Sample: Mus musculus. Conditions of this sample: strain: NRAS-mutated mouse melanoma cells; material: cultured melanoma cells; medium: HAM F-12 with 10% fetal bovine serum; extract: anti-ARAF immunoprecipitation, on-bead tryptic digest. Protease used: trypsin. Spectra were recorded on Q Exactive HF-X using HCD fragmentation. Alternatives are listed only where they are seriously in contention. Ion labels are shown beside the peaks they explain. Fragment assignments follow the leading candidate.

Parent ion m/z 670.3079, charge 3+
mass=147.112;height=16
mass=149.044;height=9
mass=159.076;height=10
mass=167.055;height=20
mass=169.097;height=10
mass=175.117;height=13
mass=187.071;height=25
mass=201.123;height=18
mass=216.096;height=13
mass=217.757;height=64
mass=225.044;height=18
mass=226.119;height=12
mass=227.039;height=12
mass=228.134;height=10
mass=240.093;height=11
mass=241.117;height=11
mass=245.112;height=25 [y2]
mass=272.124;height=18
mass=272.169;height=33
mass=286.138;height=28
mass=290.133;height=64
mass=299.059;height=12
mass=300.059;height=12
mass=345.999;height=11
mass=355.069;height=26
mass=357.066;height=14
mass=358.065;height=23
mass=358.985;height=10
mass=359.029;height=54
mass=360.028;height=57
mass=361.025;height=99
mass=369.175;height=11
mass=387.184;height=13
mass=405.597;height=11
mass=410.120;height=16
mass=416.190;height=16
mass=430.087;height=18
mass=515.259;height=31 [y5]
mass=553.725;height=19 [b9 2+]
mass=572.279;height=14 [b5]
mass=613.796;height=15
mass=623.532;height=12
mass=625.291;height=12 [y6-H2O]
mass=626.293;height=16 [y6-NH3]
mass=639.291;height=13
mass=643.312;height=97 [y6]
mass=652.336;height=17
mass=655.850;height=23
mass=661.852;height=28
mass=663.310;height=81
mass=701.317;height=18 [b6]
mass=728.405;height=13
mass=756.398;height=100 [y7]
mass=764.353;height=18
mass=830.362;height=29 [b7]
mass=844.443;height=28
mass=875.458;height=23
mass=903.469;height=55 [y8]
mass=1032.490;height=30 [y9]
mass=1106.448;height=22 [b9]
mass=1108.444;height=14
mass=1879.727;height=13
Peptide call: KPMSQEEM(ox)EFIQRGGPE
Probability correct: 0.99
Also possible: none close
Molecular formula: C84H133N23O30S2 | Calculated mass: 2007.9030 Da | Intensity explained: 29% | Cleavages seen: 9 of 16 | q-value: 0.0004 | Measured neutral mass: 2007.902 Da | Residues whose order the peaks leave open: K1-Q5, R13-G15, P16-E17